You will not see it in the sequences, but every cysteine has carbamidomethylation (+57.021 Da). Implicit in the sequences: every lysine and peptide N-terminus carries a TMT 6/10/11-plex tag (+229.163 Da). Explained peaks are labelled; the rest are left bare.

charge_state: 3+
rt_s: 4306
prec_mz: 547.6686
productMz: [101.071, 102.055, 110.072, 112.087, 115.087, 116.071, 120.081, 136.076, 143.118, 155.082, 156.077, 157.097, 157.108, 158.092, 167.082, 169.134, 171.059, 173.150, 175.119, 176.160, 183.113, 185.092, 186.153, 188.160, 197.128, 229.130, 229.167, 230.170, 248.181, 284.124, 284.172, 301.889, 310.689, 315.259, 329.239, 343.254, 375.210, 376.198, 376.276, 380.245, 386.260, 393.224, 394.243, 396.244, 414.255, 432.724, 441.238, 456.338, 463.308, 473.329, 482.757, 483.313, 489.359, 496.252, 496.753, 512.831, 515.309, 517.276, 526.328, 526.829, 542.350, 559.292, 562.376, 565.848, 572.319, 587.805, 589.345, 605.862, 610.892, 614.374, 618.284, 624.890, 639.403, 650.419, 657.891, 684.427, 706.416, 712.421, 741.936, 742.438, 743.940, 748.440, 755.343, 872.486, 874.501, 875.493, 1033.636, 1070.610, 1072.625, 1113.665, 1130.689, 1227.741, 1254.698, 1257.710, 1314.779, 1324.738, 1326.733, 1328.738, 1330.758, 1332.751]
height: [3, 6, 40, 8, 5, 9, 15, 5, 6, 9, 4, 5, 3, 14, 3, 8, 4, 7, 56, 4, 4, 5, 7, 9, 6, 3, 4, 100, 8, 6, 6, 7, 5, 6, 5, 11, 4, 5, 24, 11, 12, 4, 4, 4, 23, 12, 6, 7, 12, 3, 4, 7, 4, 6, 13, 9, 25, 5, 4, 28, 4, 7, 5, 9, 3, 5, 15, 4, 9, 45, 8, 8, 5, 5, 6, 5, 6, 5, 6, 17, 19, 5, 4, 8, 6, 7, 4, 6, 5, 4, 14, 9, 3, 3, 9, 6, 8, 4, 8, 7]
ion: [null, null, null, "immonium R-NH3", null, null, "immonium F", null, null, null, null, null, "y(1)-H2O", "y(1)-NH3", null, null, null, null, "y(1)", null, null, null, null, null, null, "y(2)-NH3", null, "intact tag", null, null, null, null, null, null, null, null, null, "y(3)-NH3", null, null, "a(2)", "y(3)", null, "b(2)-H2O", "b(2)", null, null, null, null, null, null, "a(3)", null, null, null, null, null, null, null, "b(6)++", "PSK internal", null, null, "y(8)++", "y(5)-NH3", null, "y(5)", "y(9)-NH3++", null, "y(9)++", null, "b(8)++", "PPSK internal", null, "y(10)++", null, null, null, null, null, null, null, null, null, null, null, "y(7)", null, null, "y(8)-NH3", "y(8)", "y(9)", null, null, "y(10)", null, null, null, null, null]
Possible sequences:
- PSPPSKPVFAR, 0.99
Molecular formula: C71[13C]8H127N17[15N]2O18 | Calculated monoisotopic mass: 1639.9816 Da | Bond coverage: 7 of 10 | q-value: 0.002 | Protein match: Titin (Ttn, A2ASS6) | Measured neutral mass: 1639.984 Da | Residues the ladder does not order: S5-K6, P7-V8, F9-A10

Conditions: Source organism: Mus musculus. Recorded for this sample: material: heart; mixed conditions: sexes and strains or genotypes in one TMT set; fraction: 3. Proteolysis: trypsin. Fragmentation was carried out by HCD, with Q Exactive HF as the instrument.